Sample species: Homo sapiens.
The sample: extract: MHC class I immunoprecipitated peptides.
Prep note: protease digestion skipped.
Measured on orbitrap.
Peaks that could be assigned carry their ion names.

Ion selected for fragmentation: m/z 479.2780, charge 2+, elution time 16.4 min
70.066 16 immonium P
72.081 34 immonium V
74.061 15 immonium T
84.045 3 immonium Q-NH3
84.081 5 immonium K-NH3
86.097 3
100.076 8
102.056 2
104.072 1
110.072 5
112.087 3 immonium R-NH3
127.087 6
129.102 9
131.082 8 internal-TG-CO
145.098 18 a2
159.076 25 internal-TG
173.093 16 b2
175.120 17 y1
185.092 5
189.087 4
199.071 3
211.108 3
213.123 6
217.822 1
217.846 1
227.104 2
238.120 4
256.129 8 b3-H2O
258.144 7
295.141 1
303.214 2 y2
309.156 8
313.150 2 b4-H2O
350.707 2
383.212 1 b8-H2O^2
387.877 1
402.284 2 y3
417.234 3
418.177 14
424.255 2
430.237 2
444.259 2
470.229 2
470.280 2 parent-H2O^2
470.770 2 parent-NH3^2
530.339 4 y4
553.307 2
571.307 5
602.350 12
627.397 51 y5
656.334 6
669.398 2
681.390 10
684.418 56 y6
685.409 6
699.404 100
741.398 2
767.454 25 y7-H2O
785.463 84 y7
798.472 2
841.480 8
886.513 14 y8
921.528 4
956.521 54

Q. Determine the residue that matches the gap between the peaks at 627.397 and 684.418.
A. The distance between the peaks is 57.021, which fits the residue mass of glycine (G), 57.021.

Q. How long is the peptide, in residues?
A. It has 9 residues.

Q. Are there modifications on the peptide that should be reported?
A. No modifications to list.

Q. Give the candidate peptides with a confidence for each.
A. ATTGPQVKR
Chance of being right: 0.99

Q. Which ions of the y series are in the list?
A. y1, y2, y3, y4, y5, y6, y7 and y8.

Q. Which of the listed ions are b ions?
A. b2.

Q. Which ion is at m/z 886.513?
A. That's y8 at m/z 886.513, in other words the last 8 residues (TTGPQVKR), charge 1+.

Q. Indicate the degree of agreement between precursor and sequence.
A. The error is +1.2 ppm, given a calculated m/z of 479.2774.